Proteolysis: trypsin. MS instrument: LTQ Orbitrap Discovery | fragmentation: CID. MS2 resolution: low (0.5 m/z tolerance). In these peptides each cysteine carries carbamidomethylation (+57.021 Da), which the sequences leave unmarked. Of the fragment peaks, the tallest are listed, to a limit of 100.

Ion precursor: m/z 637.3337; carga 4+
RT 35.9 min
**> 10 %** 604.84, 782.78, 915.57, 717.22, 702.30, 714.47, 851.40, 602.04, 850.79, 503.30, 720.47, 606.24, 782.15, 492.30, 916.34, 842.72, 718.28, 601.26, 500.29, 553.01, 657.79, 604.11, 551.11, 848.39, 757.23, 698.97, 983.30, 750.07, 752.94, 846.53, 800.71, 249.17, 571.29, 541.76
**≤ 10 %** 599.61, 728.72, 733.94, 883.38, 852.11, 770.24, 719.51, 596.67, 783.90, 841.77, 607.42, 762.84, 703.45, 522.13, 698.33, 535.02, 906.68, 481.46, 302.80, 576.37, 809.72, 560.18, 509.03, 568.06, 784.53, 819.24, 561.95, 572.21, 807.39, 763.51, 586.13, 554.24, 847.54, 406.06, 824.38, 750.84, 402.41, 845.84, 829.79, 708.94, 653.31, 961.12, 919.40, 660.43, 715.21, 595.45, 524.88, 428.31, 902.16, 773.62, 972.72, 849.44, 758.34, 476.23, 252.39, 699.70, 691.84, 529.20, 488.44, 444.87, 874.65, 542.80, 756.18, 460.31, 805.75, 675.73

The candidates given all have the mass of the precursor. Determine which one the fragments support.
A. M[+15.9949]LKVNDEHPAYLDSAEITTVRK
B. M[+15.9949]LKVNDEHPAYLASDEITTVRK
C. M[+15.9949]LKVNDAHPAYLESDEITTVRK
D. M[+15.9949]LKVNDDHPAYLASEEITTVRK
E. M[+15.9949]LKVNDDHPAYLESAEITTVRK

Answer B: M[+15.9949]LKVNDEHPAYLASDEITTVRK.

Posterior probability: 99%
Peak annotations: [(503.30, "y(4)"), (604.11, "y(5)"), (846.53, "y(7)"), (733.94, "y(13)(2+)"), (782.78, "y(14)(2+)"), (762.84, "y(20)(3+)"), (602.04, "b(5)"), (983.30, "b(8)"), (492.30, "b(8)(2+)"), (657.79, "b(11)(2+)"), (714.47, "b(12)(2+)"), (750.07, "b(13)(2+)"), (500.29, "b(13)(3+)"), (717.22, "y(6) or b(6)"), (841.77, "b(15)-H2O(2+) or y(15)-H2O(2+)"), (850.79, "y(15)(2+) or b(15)(2+)"), (915.57, "y(16)(2+) or b(16)(2+)"), (847.54, "y(7) iso1")]